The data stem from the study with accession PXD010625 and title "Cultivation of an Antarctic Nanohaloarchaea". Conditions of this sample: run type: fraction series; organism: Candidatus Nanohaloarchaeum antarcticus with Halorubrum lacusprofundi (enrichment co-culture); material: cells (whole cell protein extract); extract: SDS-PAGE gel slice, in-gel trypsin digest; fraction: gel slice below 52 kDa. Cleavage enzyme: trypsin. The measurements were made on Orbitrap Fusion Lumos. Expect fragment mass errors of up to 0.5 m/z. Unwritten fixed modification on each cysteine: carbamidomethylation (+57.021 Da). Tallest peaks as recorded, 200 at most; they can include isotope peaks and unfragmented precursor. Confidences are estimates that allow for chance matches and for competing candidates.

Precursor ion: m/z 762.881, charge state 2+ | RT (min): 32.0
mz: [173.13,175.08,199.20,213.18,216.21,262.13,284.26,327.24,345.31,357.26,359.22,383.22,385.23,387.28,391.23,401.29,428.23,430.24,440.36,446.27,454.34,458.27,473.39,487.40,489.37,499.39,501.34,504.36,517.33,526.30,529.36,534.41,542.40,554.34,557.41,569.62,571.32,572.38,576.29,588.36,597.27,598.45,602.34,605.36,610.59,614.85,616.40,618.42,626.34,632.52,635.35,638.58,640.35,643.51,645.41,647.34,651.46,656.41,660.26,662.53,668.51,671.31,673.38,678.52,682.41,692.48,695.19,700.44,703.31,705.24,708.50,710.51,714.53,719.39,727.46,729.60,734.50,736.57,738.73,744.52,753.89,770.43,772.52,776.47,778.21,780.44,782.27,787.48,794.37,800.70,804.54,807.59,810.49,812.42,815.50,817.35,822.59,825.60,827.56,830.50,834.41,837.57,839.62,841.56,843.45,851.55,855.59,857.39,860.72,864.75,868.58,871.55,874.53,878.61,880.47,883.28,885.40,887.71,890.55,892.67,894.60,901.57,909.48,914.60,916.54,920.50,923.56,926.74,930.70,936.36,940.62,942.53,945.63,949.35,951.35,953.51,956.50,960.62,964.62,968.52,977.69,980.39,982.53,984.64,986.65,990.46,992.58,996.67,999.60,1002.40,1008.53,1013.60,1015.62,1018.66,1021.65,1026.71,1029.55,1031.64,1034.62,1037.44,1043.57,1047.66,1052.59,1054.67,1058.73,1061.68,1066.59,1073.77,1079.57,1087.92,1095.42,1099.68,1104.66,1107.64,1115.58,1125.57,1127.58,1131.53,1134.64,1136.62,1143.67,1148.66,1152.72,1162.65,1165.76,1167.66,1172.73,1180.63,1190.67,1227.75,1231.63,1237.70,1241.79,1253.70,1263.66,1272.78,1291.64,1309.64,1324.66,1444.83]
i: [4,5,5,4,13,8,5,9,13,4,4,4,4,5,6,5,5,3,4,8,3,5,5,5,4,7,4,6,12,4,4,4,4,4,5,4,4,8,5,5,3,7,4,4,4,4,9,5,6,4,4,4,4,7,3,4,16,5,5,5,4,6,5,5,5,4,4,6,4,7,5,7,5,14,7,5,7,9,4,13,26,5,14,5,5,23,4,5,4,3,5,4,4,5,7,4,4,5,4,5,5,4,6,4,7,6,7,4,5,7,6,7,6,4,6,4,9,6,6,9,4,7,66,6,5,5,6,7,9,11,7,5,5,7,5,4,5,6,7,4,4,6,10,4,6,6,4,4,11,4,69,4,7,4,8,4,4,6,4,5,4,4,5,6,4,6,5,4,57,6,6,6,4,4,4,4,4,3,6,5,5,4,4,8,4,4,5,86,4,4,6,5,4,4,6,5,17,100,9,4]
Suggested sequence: SKETAVEEFIESR 99%
PTMs: none | Formula: C65H105N17O25 | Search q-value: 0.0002 | Precursor neutral mass: 1523.747 Da
Fragment matches: 175.08 is y1 | 262.13 is y2 | 391.23 is y3 | 504.36 is y4 | 651.46 is y5 | 780.44 is y6 | 909.48 is y7 | 1008.53 is y8 | 1079.57 is y9 | 1180.63 is y10 | 1309.64 is y11 | 719.39 is y12++ | 216.21 is b2 | 345.31 is b3 | 446.27 is b4 | 517.33 is b5 | 616.40 is b6 | 874.53 is b8 | 1021.65 is b9 | 1134.64 is b10 | 1263.66 is b11 | 1162.65 is y10-H2O | 1291.64 is y11-H2O | 199.20 is b2-NH3 | 327.24 is b3-H2O | 428.23 is b4-H2O | 499.39 is b5-H2O | 857.39 is b8-NH3 | 489.37 is a5 | 753.89 is precursor-H2O++